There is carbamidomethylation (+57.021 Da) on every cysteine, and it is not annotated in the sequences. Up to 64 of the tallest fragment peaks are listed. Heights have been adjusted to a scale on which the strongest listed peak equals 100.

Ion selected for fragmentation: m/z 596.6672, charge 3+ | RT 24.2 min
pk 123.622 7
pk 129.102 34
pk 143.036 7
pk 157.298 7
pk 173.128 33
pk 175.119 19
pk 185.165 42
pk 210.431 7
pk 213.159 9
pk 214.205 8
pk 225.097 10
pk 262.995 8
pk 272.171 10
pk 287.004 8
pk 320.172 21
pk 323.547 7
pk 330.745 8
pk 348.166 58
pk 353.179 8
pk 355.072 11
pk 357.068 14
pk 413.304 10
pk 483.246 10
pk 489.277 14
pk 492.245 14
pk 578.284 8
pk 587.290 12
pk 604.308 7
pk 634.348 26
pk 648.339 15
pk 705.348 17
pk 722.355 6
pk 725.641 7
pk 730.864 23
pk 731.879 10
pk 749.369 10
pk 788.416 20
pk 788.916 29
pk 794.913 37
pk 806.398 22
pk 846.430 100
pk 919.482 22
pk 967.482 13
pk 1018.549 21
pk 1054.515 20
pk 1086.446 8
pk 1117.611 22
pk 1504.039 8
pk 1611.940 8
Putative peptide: VLDAGSKVVITTDEGKR
Est. probability: 0.99
Molecular formula: C76H134N22O27
Monoisotopic mass: 1786.9789 Da
Error: +0.5 ppm
Matched intensity: 29%
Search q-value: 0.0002
Species: Aspergillus brasiliensis
Fragment ions:
185.165  a2+
788.916  y15++ isotope
1117.611  y10+
919.482  y8+
806.398  y7+
1018.549  y9+
788.416  y15++
175.119  y1+
705.348  y6+
489.277  y4+
213.159  b2+
353.179  y6++
604.308  y5+

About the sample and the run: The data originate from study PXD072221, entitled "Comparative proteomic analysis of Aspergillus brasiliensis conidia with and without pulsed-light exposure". Sample: Aspergillus brasiliensis CBS 101740. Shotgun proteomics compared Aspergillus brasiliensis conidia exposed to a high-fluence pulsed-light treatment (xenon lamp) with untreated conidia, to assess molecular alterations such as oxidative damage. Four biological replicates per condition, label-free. Recorded for this sample: strain: CBS 101740; material: conidia; treatment: pulsed light; dose: 1.24 J/cm2. The protease here was trypsin. Instrument: Q Exactive HF.